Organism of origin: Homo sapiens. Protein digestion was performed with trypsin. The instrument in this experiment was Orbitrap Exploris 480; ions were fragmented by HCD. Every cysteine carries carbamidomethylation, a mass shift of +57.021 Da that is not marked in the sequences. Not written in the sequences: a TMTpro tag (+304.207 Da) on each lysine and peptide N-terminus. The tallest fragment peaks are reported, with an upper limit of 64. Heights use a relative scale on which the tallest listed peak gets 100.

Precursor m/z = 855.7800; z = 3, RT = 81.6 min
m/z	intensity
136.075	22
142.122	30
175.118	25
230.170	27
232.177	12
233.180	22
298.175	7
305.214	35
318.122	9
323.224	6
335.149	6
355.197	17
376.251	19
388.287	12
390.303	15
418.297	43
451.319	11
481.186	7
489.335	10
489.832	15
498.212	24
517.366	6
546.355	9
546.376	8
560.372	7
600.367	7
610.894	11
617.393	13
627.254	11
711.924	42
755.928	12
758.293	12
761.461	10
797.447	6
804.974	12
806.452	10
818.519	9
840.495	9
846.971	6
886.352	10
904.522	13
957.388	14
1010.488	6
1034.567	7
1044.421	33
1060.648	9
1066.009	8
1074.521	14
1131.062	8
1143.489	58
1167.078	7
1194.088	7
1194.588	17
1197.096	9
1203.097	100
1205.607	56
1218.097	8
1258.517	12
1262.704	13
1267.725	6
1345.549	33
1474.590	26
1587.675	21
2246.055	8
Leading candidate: IQKLESDVSAQMEYCR
Confidence: 99%
Elemental formula: C97[13C]14H183N25[15N]4O35S2 | Theoretical neutral mass: 2564.3224 Da | Backbone bonds with an ion: 15 of 15 | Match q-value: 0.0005 | Species: Homo sapiens
Peak identities: 1143.49 -> y9 | 418.30 -> b1 | 711.92 -> b7²⁺ | 305.21 -> tag ion | 1345.55 -> y11 | 1044.42 -> y8 | 1474.59 -> y12 | 175.12 -> y1 | 498.21 -> y3 | 136.08 -> Imm-Y | 1587.68 -> y13 | 390.30 -> a1 | 489.83 -> b3²⁺ | 957.39 -> y7 | 1074.52 -> y15²⁺ | 904.52 -> b11²⁺ | 804.97 -> b9²⁺ | 1258.52 -> y10 | 758.29 -> y5 | 610.89 -> b5²⁺ | 627.25 -> y4 | 886.35 -> y6 | 761.46 -> b8²⁺ | 840.50 -> b10²⁺ | 546.36 -> b2 | 318.12 -> y2-NH3 | 546.38 -> b4²⁺ | 1066.01 -> y15-NH3²⁺ | 481.19 -> y3-NH3 | 1034.57 -> b13²⁺ | 1010.49 -> y14²⁺ | 335.15 -> y2